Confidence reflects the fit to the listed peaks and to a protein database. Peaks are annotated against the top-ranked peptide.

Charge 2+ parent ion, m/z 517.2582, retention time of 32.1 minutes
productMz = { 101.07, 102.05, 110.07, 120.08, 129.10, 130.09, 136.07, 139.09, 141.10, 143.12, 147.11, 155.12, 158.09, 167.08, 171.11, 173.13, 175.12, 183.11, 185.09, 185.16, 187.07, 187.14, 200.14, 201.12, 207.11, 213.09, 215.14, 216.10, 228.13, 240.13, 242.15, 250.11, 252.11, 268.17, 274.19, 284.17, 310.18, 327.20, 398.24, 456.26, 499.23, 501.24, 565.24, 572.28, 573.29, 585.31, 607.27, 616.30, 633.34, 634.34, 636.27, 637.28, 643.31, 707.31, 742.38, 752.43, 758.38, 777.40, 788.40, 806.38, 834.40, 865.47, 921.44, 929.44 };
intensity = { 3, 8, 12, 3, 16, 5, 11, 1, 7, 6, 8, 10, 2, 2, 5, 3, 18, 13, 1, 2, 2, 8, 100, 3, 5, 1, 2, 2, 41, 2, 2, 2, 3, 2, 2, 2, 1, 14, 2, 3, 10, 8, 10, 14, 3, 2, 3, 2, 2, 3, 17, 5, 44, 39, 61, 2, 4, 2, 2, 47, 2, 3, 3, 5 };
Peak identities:
| m/z | ion |
|---|---|
| 175.12 | y1 |
| 565.24 | y5 |
| 636.27 | y6 |
| 707.31 | y7 |
| 806.38 | y8 |
| 228.13 | b2 |
| 327.20 | b3 |
| 398.24 | b4 |
| 158.09 | y1-NH3 |
| 501.24 | y5-CH4SO |
| 572.28 | y6-CH4SO |
| 643.31 | y7-CH4SO |
| 742.38 | y8-CH4SO |
| 310.18 | b3-NH3 |
| 200.14 | a2 |
| 143.12 | int(VA-CO) |
| 171.11 | int(VA) |
| 187.07 | int(AD) |
| 242.15 | int(VAA) |
Peptide candidates:
- NIVAAGM(ox)ADR	99%
Modified residues: oxidation on M7; Matched intensity: 69%; Backbone bonds with an ion: 5 of 9; Protein match: S-adenosylmethionine synthase (metK, Q9KUP3); Observed mass: 1032.502 Da; Order not fixed by the main ion series: N1-I2, G6-D9

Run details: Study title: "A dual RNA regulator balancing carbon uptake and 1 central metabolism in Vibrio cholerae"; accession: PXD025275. Derived from Vibrio cholerae O1 biovar El Tor str. N16961. Enzyme: trypsin. Run on Q Exactive Plus, fragmented with HCD.